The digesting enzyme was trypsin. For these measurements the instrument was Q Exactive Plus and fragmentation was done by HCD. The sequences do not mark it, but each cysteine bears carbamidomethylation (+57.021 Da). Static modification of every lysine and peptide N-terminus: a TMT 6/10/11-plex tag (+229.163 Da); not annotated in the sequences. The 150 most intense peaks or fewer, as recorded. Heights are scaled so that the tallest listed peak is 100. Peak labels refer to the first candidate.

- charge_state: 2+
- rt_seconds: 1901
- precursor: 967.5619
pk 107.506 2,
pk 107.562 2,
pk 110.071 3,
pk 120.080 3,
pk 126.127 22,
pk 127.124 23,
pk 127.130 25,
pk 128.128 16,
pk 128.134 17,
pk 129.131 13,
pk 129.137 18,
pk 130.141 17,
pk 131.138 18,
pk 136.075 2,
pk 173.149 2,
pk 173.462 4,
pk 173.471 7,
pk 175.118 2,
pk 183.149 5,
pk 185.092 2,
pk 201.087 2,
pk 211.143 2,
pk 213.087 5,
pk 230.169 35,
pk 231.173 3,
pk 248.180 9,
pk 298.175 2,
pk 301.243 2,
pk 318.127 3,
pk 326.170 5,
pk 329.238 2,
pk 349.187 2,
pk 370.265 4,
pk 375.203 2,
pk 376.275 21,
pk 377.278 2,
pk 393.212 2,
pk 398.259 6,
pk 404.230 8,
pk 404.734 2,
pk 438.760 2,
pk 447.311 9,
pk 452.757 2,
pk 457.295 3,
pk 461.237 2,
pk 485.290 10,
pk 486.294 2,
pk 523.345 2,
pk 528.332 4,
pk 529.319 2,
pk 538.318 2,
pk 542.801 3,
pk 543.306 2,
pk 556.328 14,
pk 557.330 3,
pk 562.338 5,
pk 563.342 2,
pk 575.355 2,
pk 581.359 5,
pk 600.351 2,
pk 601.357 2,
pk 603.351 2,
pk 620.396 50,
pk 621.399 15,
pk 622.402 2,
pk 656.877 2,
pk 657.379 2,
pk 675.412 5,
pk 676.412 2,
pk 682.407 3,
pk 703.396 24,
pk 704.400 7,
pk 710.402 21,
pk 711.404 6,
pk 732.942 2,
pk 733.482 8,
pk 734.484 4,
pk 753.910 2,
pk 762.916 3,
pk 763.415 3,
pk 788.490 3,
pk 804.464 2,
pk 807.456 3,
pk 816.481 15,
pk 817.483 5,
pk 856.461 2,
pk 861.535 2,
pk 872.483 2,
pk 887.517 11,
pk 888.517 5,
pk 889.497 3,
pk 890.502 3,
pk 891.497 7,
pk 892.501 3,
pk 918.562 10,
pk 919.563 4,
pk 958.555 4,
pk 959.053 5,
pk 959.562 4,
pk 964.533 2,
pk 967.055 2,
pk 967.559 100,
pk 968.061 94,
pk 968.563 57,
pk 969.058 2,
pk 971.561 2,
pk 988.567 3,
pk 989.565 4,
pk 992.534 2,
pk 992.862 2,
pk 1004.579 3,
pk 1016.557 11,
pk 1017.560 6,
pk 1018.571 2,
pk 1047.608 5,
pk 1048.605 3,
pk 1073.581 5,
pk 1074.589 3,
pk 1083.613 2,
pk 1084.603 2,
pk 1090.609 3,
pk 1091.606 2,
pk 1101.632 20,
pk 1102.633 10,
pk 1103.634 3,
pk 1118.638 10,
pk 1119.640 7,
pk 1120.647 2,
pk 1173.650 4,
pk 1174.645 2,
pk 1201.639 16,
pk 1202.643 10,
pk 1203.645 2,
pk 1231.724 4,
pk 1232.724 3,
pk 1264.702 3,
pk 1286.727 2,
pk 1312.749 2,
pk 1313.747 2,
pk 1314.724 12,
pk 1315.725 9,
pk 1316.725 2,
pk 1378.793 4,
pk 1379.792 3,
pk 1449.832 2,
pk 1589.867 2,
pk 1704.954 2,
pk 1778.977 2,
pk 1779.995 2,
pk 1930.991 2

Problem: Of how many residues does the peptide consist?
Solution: It contains 14 residues.

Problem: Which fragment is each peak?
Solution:
- y1 +K, 376.275
- y2 +F, 523.345
- y3 +P, 620.396
- y4 +L, 733.482
- y5 +Q, 861.535
- y6 +G, 918.562
- y7 +E, 1047.608
- y8 +A, 1118.638
- y9 +I, 1231.724
- y10 +F, 1378.793
- y11 +A, 1449.832
- b2 +PA, 398.259
- b3 +S, 485.290
- b4 +A, 556.328
- b5 +F, 703.396
- b6 +I, 816.481
- b7 +A, 887.517
- b8 +E, 1016.557
- b9 +G, 1073.581
- b10 +Q, 1201.639
- b11 +L, 1314.724
- b4-H2O, 538.318
- a2, 370.265
- a3, 457.295
- a4, 528.332
- a6, 788.490
- a8, 988.567
- a10, 1173.650
- a11, 1286.727
- precursor-H2O^2+, 958.555
- precursor^2+, 967.559
- int. LP-CO, 183.149
- int. AE, 201.087
- int. LP, 211.143
- int. FIAE, 461.237
- immonium F, 120.080
- cleaved tag, 230.169
- reporter ion, 126.127
- reporter ion, 127.124
- reporter ion, 127.130
- reporter ion, 128.128
- reporter ion, 128.134
- reporter ion, 129.131
- reporter ion, 129.137
- reporter ion, 130.141
- reporter ion, 131.138
- cleaved tag M+1, 231.173
- y1 M+1, 377.278
- b3 M+1, 486.294
- b4 M+1, 557.330
- y3 M+1, 621.399
- y3 M+2, 622.402
- b5 M+1, 704.400
- y4 M+1, 734.484
- b6 M+1, 817.483
- b7 M+1, 888.517
- y6 M+1, 919.563
- precursor-H2O^2+ M+1, 959.053
- precursor-H2O^2+ M+2, 959.562
- precursor^2+ M+1, 968.061
- precursor^2+ M+2, 968.563
- precursor^2+ M+3, 969.058
- a8 M+1, 989.565
- b8 M+1, 1017.560
- b8 M+2, 1018.571
- y7 M+1, 1048.605
- b9 M+1, 1074.589
- y8 M+1, 1119.640
- y8 M+2, 1120.647
- a10 M+1, 1174.645
- b10 M+1, 1202.643
- b10 M+2, 1203.645
- y9 M+1, 1232.724
- b11 M+1, 1315.725
- b11 M+2, 1316.725
- y10 M+1, 1379.792

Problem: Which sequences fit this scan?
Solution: PASAFIAEGQLPFK
Posterior probability: 0.99